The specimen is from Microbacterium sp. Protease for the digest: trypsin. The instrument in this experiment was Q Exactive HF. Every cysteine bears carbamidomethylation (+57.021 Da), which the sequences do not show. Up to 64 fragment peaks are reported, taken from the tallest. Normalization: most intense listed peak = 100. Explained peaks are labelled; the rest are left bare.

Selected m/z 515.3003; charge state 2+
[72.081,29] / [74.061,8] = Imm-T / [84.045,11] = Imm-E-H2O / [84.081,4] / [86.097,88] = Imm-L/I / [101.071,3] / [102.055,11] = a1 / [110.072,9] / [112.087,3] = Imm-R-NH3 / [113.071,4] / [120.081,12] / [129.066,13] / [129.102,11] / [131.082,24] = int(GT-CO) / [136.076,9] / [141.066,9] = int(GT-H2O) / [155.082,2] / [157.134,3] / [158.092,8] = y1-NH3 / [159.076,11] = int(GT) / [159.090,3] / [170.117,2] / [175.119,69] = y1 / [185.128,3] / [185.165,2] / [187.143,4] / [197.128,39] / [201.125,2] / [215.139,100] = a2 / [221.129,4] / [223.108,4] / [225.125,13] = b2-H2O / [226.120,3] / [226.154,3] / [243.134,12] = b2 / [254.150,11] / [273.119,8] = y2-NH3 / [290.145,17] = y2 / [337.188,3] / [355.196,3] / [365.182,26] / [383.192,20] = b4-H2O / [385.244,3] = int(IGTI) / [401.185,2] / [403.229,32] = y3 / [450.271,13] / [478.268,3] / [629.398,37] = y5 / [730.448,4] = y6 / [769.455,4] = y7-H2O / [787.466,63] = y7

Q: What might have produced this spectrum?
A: EIGTILIDR
Confidence: 0.99

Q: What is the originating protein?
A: 4-aminobutyrate--2-oxoglutarate transaminase (gabT, A0ACD4B3L7, Microbacterium maritypicum), residues 356 to 364.

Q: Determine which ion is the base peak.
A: m/z 215.139 = a2; the first 2 residues (EI), charge 1+, minus CO.

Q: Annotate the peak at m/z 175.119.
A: The ion y1 gives the peak at m/z 175.119; it corresponds to the last residue (R), charge 1+.